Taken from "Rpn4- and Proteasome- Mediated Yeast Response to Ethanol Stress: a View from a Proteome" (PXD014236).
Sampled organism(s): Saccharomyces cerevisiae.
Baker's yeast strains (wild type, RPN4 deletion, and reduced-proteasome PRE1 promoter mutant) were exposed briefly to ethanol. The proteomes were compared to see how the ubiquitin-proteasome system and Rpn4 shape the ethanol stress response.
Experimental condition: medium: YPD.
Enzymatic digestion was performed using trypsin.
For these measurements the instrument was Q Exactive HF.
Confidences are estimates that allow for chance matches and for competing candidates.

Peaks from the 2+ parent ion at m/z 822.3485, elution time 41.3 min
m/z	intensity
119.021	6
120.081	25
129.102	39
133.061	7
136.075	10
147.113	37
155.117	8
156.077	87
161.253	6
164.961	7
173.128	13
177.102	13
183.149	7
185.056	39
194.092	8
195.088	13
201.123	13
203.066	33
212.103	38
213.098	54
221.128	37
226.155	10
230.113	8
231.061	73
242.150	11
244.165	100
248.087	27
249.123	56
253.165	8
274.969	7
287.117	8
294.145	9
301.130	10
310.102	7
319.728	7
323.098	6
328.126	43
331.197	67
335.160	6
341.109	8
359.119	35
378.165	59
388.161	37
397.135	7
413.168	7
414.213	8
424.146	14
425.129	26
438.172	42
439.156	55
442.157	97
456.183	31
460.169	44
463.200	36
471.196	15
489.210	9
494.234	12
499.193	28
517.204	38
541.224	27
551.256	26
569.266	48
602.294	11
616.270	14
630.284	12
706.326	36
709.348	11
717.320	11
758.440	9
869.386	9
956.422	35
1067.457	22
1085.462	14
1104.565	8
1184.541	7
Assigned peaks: 156.077 is y1, 213.098 is y2, 328.126 is y3, 456.183 is y4, 569.266 is y5, 706.326 is y6, 869.386 is y7, 956.422 is y8, 1085.462 is y9, 1184.541 is y10, 231.061 is b2, 359.119 is b3, 460.169 is b4, 195.088 is y2-H2O, 438.172 is y4-H2O, 439.156 is y4-NH3, 551.256 is y5-H2O, 1067.457 is y9-H2O, 341.109 is b3-H2O, 442.157 is b4-H2O, 541.224 is b5-H2O, 203.066 is a2, 173.128 is int. TV-CO, 201.123 is int. TV, 212.103 is int. QT-H2O, 230.113 is int. QT, 242.150 is int. IQ, 301.130 is int. YH, 388.161 is int. SYH, 414.213 is int. YHI, 494.234 is int. HIQD, 517.204 is int. ESYH, 136.075 is imm Y
Peptide candidates:
#1 DDQTVESYHIQDGH: 0.99
Modifications: none
Formula: C68H98N20O28
Monoisotopic mass: 1642.6859 Da
Precursor mass error: -2.1 ppm
Share of listed intensity explained: 56%
Protein match: Ubiquitin domain-containing protein DSK2 (DSK2, P48510)
Species: Saccharomyces cerevisiae
Specificity: one end was not made by the enzyme